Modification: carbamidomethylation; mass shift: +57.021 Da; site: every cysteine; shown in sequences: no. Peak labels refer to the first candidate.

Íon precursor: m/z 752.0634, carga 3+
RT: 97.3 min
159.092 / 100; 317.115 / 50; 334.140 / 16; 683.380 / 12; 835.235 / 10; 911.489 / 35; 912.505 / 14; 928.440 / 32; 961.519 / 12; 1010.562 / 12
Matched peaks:
334.14 → y2
928.44 → y8
683.38 → b6
911.49 → b8
1010.56 → b9
159.09 → immonium W
Leading candidate: DVNRVVLDVTSKPPGTIEWE
Conf.: probable
Chemical formula: C100H160N26O33
Mass error: +1.9 ppm
Cleavages seen: 5 of 19
Residues the ladder does not order: D1-V6, L7-D8, T10-K12, P13-E18, W19-E20

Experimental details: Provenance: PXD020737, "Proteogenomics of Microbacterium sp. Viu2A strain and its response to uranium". This sample is of Microbacterium sp. origin. The sample: strain: Viu2A. Protease for the digest: trypsin. Spectra were acquired on Q Exactive HF.